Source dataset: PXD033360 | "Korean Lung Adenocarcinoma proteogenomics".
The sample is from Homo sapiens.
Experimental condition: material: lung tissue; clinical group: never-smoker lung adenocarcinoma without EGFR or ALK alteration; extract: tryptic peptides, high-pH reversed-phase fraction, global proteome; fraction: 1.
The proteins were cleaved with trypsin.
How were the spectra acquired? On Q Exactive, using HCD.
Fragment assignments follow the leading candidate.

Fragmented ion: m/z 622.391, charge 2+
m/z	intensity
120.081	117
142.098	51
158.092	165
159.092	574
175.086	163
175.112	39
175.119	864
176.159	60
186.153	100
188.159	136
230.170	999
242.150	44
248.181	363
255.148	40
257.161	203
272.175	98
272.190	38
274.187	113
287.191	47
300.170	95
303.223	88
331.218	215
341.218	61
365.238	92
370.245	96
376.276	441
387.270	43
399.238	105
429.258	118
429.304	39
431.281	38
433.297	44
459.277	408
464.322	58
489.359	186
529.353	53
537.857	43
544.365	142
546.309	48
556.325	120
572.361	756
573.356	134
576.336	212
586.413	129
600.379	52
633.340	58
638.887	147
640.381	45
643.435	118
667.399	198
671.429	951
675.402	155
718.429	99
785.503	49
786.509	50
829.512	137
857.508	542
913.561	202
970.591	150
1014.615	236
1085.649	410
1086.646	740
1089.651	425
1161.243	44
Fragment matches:
175.12 → y_1 +R
274.19 → y_2 +V
387.27 → y_3 +L
573.36 → y_4 +W
785.50 → y_6 +LV
913.56 → y_7 +Q
331.22 → b_1 +[+229.1629]-T
459.28 → b_2 +Q
572.36 → b_3 +L
671.43 → b_4 +V
857.51 → b_5 +W
970.59 → b_6 +L
158.09 → y_1-NH3
257.16 → y_2-NH3
370.25 → y_3-NH3
556.33 → y_4-NH3
303.22 → a_1
431.28 → a_2
544.37 → a_3
643.44 → a_4
829.51 → a_5
242.15 → internal QL
272.18 → internal WL-CO
300.17 → internal WL
341.22 → internal QLV
399.24 → internal LVW
159.09 → imm W
230.17 → intact tag
786.51 → y_6 M+1
Rank 1: [+229.1629]-TQLVWLVR (99%)
PTMs: a TMT 6/10/11-plex tag on the N-terminus | Elemental formula: C56[13C]4H99N14[15N]O13 | Explained intensity: 59% | Protein match: Integrator complex subunit 3 (INTS3, Q68E01) | Residues: 143-150 | Species: Homo sapiens | Measured neutral mass: 1242.767 Da